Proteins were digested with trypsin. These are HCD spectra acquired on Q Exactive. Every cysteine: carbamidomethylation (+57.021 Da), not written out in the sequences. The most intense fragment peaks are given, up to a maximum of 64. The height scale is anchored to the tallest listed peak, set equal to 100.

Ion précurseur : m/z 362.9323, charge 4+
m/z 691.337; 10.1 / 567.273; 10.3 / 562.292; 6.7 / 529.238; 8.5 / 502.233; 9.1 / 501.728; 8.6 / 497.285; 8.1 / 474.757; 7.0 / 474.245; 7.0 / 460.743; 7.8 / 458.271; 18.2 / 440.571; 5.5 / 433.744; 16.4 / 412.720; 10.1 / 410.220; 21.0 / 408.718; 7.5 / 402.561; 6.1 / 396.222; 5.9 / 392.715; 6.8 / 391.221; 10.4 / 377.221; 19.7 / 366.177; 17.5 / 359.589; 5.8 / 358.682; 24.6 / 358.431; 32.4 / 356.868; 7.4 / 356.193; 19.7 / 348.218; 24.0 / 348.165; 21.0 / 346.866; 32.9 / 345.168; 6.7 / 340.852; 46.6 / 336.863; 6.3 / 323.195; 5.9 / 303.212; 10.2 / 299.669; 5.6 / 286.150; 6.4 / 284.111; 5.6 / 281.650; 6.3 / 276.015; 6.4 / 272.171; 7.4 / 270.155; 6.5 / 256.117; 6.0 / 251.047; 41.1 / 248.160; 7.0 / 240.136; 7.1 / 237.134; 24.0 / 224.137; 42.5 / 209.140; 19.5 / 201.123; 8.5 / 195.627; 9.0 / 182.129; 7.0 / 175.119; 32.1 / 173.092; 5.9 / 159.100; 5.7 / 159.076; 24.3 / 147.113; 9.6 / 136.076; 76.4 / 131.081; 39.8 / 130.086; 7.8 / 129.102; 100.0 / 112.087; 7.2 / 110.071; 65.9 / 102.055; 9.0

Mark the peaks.
175.119 [y1], 303.212 [y2], 195.627 [y3++], 224.137 [y4++], 562.292 [y5], 281.650 [y5++], 691.337 [y6], 410.220 [y7++], 460.743 [y8++], 237.134 [b2], 366.177 [b3], 529.238 [b4], 501.728 [b8++], 348.165 [b3-H2O], 256.117 [b4-H2O++], 209.140 [a2], 358.431 [prec-H2O++++], 102.055 [immonium E], 110.071 [immonium H], 112.087 [immonium R-NH3], 136.076 [immonium Y], 358.682 [prec-H2O++++ iso1], 502.233 [b8++ iso1]

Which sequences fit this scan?
HVEYTKEDGSKR, probability 0.99

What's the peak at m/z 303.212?
m/z 303.212, ion y2, the last 2 residues (KR), charge 1+.

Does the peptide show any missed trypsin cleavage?
Count: 2. Location: after K6 and K11.

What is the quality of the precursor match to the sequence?
The theoretical value, m/z 362.9337, yields a relative error of -3.8 ppm.

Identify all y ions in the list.
y1, y2, y3, y4, y5, y6, y7 and y8.